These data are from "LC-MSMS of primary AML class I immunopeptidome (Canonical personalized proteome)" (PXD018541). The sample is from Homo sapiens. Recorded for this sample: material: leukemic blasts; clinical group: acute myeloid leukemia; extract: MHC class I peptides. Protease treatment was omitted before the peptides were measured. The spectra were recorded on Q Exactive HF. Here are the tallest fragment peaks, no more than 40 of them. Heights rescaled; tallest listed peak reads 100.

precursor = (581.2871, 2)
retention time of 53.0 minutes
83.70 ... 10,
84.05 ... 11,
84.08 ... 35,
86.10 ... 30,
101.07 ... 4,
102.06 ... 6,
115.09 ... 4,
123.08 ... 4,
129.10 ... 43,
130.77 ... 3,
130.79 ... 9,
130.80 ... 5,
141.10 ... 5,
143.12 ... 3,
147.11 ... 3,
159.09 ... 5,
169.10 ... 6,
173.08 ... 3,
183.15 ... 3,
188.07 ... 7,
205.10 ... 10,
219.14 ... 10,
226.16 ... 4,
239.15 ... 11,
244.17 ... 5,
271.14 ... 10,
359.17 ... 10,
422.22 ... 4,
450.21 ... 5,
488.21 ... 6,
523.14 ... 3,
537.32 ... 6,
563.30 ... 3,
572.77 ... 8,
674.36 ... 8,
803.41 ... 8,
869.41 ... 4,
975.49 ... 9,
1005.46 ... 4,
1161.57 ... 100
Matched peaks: 205.10 [y1], 674.36 [y5], 803.41 [y6], 1005.46 [y8], 359.17 [b3], 488.21 [b4], 869.41 [b7-NH3], 572.77 [p-NH3 2+], 1161.57 [p], 84.05 [immonium E-H2O], 86.10 [immonium L/I], 102.06 [immonium E], 159.09 [immonium W]
Candidate: RSDELREAW [99%]
PTMs: none
Calculated mass: 1160.5574 Da
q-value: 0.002
Protein: Glucose-6-phosphate 1-dehydrogenase (G6PD, P11413)
Organism: Homo sapiens
Neutral mass: 1160.560 Da
Order not fixed by the main ion series: S2-D3, L5-A8